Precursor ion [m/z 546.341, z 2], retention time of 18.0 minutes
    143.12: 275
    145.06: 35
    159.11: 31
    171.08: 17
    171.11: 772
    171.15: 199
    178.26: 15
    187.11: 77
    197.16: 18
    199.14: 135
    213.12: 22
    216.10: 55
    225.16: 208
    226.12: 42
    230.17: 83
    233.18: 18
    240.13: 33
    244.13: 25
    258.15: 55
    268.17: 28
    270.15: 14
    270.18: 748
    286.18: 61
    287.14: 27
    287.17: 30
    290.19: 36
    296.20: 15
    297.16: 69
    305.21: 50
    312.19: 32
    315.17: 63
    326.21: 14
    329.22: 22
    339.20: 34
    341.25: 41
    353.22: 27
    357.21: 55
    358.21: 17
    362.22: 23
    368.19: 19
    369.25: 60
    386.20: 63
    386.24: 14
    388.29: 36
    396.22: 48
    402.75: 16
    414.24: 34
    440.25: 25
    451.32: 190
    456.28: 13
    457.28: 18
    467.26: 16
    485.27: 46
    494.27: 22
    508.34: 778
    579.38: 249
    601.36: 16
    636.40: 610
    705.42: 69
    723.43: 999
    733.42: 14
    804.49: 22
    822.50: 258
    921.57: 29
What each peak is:
451.32	y1 +K(tmtpro)
508.34	y2 +G
579.38	y3 +A
636.40	y4 +G
723.43	y5 +S
362.22	y5^2+
822.50	y6 +V
921.57	y7 +V
171.11	b2 +AV
270.18	b3 +V
369.25	b4 +V
456.28	b5 +S
705.42	y5-H2O
353.22	y5-H2O^2+
804.49	y6-H2O
402.75	y6-H2O^2+
143.12	a2
341.25	a4
145.06	int(SG)
159.11	int(VS-CO)
171.15	int(VV-CO)
187.11	int(VS)
199.14	int(VV)
216.10	int(SGA)
226.12	int(VSG-H2O)
244.13	int(VSG)
268.17	int(VVS-H2O)
286.18	int(VVS)
315.17	int(VSGA)
305.21	cleaved tag
Possible sequences:
1) AVVVSGAGK(tmtpro)	99%
Chemical formula: C42[13C]7H87N11[15N]2O14 | Calculated mass: 1090.6671 Da | Explained intensity: 83% | Backbone bonds with an ion: 7 of 8 | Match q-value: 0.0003 | Protein: Delta(3,5)-Delta(2,4)-dienoyl-CoA isomerase, mitochondrial (Ech1, O35459) | Observed mass: 1090.667 Da

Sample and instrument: Sample source (organism): Mus musculus. Digested with trypsin. Instrument = Orbitrap Fusion Lumos; fragmentation = HCD.